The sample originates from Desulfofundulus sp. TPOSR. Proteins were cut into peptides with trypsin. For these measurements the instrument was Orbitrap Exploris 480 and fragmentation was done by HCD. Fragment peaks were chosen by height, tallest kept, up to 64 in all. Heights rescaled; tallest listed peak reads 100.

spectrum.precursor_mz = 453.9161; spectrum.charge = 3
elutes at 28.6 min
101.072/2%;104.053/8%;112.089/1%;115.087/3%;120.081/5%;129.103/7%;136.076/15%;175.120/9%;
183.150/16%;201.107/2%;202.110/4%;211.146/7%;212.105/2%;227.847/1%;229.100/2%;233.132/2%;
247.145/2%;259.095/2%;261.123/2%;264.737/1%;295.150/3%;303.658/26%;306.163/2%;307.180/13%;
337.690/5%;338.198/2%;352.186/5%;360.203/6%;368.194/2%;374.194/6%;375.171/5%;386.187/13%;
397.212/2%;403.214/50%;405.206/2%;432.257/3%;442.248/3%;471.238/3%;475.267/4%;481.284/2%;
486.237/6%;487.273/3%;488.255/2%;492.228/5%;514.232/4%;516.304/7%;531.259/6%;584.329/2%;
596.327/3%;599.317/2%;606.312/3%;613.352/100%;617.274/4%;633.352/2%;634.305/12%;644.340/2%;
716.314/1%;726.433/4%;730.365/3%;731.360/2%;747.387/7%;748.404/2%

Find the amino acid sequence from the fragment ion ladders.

The precursor, m/z 453.9161 with charge state 3+, has neutral mass 1358.726 Da.

In the y series, reading runs from the C-terminus and begins at water plus a proton (19.018):
y1 175.120: +156.102 = R
y2 306.163: +131.043 = M
y3 403.214: +97.051 = P
y4 516.304: +113.090 = L/I
y5 613.352: +97.048 = P
y6 726.433: +113.081 = L/I
MH+ - last y ion: 633.30 = residues not identified by this step

Take a proton (1.007) as the start and read the b series from the N-terminus:
b ion 471.238: +470.231 = residues not identified by this step
b ion 634.305: +163.067 = Y
b ion 747.387: +113.082 = L/I

These steps get as far as <gap 470.231>YLPLPMR, leaving the gaps open. Any L could be I.

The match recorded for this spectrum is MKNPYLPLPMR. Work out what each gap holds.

MKNP weighs 470.231, for the gap of 470.231.
The whole peptide comes to 1358.720 Da, against 1358.726 measured.

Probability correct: 0.99
Marked peaks: M immonium (104.053) | Y immonium (136.076) | y1 (175.120) | internal LP-28 (183.150) | internal PM-28 (201.107) | y3^2+ (202.110) | internal LP (211.146) | internal NP (212.105) | internal PM (229.100) | internal PY-28 (233.132) | internal PY (261.123) | y2 (306.163) | y5^2+ (307.180) | b6^2+ (374.194) | internal NPY (375.171) | y3-17 (386.187) | y3 (403.214) | b4 (471.238) | internal NPYL (488.255) | y4 (516.304) | y5-17 (596.327) | a5 (606.312) | y5 (613.352) | b5-17 (617.274) | b5 (634.305) | y6 (726.433) | b6-17 (730.365) | b6 (747.387)